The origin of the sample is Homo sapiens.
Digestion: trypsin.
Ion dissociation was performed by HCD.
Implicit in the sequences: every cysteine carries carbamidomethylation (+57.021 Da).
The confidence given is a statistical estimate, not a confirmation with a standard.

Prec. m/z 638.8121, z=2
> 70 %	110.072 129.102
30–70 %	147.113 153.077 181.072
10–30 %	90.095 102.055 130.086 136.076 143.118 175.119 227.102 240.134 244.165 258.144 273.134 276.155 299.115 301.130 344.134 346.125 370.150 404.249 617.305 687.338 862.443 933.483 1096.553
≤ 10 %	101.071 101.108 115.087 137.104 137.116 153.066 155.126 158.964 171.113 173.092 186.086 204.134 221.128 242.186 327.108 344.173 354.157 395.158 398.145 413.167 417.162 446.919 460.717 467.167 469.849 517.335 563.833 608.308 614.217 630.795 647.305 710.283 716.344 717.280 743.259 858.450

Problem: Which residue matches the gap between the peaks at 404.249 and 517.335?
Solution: The step is 113.086; leucine or isoleucine (L/I) has residue mass 113.084 and matches it.

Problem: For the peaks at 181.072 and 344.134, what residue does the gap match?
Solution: Observed difference: 163.062. Matching residue: tyrosine (Y). Residue mass: 163.063.

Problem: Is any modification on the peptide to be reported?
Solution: Yes. Mods: carbamylation on the N-terminus.

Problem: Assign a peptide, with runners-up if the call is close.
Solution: {"(carb)-HYASEEIKEK": 0.99}

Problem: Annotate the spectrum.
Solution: 101.108 = imm K | 102.055 = imm E | 110.072 = imm H | 129.102 = y1-H2O | 130.086 = y1-NH3 | 136.076 = imm Y | 147.113 = y1 | 153.077 = a1 | 181.072 = b1 | 242.186 = int(IK) | 258.144 = y2-H2O | 276.155 = y2 | 344.134 = b2 | 346.125 = int(SEE) | 404.249 = y3 | 417.162 = int(ASEE) | 517.335 = y4 | 862.443 = y7 | 933.483 = y8 | 1096.553 = y9